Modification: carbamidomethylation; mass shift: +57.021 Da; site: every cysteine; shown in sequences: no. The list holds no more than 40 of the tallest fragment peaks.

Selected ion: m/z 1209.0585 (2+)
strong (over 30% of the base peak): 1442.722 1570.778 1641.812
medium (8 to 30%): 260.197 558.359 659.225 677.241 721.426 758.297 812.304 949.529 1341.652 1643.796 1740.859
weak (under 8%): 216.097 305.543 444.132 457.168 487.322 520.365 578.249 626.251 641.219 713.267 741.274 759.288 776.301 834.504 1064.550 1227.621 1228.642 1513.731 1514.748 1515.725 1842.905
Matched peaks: internal NT = 216.097, y2 = 260.197, b5-18 = 444.132, y4 = 487.322, y5 = 558.359, b7-18 = 659.225, b7 = 677.241, y6 = 721.426, b8-18 = 758.297, b8-17 = 759.288, b8 = 776.301, y7 = 834.504, y8 = 949.529, y9 = 1064.550, y10 = 1227.621, y11 = 1341.652, y12 = 1442.722, y13 = 1513.731, y14 = 1570.778, y15 = 1641.812, y16 = 1740.859
Interpretation: DSDGSNTVAGATNYDDLYANILK
ID confidence: high
Chemical formula: C102H157N27O41; Calculated monoisotopic mass: 2416.1030 Da; Precursor error: -0.2 ppm; Intensity explained: 83%; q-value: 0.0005; Organism: Flavobacterium johnsoniae

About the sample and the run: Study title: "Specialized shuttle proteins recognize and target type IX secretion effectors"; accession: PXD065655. Sample from Flavobacterium johnsoniae. The sample: strain: CJ1827 (streptomycin-resistant derivative of ATCC 17061); material: cell lysate; medium: Casitone Yeast Extract (CYE); extract: anti-GFP co-immunoprecipitation after DSSO cross-linking. Enzyme: trypsin. The peptides were measured on Q Exactive Plus. Processing: isotope clusters collapsed and converted to charge 1; other peaks left as measured.